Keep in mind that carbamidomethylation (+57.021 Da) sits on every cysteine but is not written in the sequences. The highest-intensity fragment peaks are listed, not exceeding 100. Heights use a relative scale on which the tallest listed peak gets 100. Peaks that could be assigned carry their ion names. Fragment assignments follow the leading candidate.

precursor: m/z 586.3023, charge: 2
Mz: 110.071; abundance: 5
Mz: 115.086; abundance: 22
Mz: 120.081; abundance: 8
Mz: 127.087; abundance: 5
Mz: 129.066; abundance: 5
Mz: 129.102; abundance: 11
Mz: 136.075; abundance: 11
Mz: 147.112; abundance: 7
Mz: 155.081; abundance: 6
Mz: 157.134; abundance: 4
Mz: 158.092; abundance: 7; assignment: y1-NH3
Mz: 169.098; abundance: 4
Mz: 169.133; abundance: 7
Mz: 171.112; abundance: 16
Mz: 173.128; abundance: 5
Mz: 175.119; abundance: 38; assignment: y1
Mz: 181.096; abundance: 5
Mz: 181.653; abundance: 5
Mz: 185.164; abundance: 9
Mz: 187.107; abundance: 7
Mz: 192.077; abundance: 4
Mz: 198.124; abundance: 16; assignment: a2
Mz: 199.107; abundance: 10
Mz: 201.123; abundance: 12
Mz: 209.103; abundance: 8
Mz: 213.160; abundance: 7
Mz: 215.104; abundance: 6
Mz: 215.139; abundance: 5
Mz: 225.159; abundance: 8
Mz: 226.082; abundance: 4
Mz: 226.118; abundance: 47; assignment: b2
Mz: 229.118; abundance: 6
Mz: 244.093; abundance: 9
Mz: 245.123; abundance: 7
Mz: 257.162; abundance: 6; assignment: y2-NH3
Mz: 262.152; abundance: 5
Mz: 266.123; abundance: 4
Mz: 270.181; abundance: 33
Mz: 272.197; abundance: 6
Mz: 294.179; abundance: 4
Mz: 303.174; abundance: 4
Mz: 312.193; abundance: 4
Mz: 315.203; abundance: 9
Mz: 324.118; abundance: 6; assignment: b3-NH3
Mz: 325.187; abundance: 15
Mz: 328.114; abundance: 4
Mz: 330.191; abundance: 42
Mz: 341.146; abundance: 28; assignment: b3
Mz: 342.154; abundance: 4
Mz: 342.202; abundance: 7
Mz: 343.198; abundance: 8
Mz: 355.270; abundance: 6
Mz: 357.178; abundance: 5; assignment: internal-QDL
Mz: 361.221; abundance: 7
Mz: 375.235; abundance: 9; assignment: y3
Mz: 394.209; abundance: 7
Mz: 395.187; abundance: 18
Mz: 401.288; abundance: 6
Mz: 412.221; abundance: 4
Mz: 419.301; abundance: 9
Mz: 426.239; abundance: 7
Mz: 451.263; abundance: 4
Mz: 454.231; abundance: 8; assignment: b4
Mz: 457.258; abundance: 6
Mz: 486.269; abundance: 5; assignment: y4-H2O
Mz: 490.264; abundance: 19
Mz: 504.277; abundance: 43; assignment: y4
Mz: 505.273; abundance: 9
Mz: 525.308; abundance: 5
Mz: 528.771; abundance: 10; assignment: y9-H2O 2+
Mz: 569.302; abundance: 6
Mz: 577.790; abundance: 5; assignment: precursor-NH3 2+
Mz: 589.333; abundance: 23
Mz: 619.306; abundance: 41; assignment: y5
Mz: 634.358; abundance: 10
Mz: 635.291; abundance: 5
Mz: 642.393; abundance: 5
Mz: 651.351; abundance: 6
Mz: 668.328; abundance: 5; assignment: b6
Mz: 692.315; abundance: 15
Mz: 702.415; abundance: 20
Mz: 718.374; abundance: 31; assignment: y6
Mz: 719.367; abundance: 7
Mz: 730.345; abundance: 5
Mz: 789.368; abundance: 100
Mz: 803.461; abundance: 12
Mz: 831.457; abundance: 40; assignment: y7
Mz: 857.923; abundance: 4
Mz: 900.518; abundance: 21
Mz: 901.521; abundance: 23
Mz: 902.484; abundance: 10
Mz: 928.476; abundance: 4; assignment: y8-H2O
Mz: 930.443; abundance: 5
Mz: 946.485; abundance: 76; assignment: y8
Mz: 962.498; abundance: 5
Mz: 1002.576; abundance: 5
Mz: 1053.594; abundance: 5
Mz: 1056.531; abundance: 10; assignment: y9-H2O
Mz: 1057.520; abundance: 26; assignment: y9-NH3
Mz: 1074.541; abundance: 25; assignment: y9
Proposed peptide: PQDLVDETVR
Certainty: near certain
Also possible: n/a
Error: +1.7 ppm
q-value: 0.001
Protein: Putative S-adenosyl-L-methionine-dependent methyltransferase Rv0145 (Rv0145, P9WFJ1)
Protein positions: 287-296
Protein's organism: Mycobacterium tuberculosis

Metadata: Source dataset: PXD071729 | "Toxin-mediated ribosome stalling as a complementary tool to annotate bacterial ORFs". Source species: Mycobacterium tuberculosis H37Rv. The peptides come from proteins digested with trypsin. The mass spectrometer was Orbitrap Eclipse.